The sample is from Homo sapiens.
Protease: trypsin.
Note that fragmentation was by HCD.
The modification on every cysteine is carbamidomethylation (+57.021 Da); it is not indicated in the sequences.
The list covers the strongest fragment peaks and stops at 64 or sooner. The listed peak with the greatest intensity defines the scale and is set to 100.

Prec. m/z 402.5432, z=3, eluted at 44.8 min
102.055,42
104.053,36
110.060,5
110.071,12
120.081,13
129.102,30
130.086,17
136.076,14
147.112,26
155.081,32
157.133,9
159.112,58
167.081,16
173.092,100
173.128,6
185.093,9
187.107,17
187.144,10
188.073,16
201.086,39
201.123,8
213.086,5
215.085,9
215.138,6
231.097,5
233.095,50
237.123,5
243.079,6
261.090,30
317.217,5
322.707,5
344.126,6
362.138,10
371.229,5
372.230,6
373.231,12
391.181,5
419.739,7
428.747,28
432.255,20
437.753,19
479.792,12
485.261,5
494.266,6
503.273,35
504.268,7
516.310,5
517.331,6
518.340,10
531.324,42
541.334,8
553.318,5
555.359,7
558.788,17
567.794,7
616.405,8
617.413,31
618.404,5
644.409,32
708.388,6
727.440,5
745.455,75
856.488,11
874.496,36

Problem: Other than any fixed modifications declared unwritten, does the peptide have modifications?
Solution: Nope.

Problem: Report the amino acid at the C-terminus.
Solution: K, that is, lysine.

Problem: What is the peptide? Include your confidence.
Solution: {"AEMETLVREK": "99%"}

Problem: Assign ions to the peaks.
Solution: y1 at 147.112; y3 at 432.255; y4 at 531.324; y5 at 644.409; y5^2+ at 322.707; y6 at 745.455; y6^2+ at 373.231; y7 at 874.496; y7^2+ at 437.753; y8^2+ at 503.273; y9^2+ at 567.794; b2 at 201.086; y1-18 at 129.102; y1-17 at 130.086; y6-18 at 727.440; y7-18 at 856.488; y7-18^2+ at 428.747; y8-18^2+ at 494.266; y9-18^2+ at 558.788; a2 at 173.092; internal TL-28 at 187.144; internal ET-18 at 213.086; internal TL at 215.138; internal ET at 231.097; internal EM-28 at 233.095; internal EM-18 at 243.079; internal EM at 261.090; internal MET-18 at 344.126; internal MET at 362.138; imm. E at 102.055; imm. M at 104.053

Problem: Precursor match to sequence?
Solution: Calculated m/z: 402.5447; error: -3.6 ppm.